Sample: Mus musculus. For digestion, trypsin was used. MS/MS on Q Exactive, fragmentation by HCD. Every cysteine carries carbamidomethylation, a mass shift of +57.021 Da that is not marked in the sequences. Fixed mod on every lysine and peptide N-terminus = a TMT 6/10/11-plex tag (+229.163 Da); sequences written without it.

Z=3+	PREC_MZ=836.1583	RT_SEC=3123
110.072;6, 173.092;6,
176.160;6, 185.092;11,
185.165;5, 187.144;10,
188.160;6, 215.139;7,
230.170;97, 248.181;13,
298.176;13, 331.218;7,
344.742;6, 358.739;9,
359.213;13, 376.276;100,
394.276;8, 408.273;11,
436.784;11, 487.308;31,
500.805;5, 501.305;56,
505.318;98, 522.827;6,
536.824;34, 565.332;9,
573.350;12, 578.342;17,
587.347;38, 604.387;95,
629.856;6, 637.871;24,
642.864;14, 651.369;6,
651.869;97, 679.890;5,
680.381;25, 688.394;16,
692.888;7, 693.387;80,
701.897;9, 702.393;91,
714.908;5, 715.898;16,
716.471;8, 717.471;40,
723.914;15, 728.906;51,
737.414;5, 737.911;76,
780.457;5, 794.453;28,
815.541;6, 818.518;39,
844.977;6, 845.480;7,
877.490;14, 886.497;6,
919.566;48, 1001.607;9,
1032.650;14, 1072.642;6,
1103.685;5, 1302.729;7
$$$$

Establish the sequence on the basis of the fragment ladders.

Converting the precursor at m/z 836.1583 (3+) to neutral mass gives 2505.453 Da.

y series, read from the C-terminus, beginning at water plus a proton (19.018):
y1 376.276: +357.258 = K(+229.16)
y2 505.318: +129.042 = E
y3 604.387: +99.069 = V
y4 717.471: +113.084 = L/I
y5 818.518: +101.047 = T
y6 919.566: +101.048 = T
y7 1032.650: +113.084 = L/I
y8 1103.685: +71.035 = A
Remainder from the last y ion to MH+: 1402.78 = a stretch of undetermined residues

b series | from N-terminus | start H+ (1.007):
b1 359.213: +358.206 = E with the terminal +229.16
b2 716.471: +357.258 = K(+229.16)
b3 815.541: +99.070 = V
b(n) 1001.607: +186.066 = maybe W, or A + D, or E + G; order not shown
b(n) 1072.642: +71.035 = A
b(n) 1302.729: +230.087 = maybe E + T; order not shown

Given the precursor mass, the b ion at 1302.729 and the y ion at 1103.685 break bonds that are 101.05 apart: T

Putting the steps together: EKV{186.066}A{230.087}TALTTLVEK. This is not a full sequence. I and L are not distinguished.

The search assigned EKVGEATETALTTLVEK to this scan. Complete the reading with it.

Gap 186.066 -> GE (186.064)
Gap 230.087 -> TE (230.090)
Total: 2505.451 Da calculated, 2505.453 Da from the precursor.

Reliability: 0.99
Fragment annotation: 173.092 int. AT, 187.144 int. LT-CO, 215.139 int. LT, 230.170 whole tag, 331.218 a1, 358.739 b2 2+, 359.213 b1, 376.276 y1, 408.273 b3 2+, 436.784 b4 2+, 487.308 y2-H2O, 501.305 b5 2+, 505.318 y2, 536.824 b6 2+, 578.342 b7-H2O 2+, 587.347 b7 2+, 604.387 y3, 642.864 b8-H2O 2+, 651.869 b8 2+, 693.387 b9-H2O 2+, 702.393 b9 2+, 716.471 b2, 717.471 y4, 728.906 b10-H2O 2+, 737.911 b10 2+, 794.453 b11 2+, 815.541 b3, 818.518 y5, 844.977 b12 2+, 845.480 b12 2+ isotope, 886.497 b13-H2O 2+, 919.566 y6, 1001.607 b5, 1032.650 y7, 1072.642 b6, 1103.685 y8, 1302.729 b8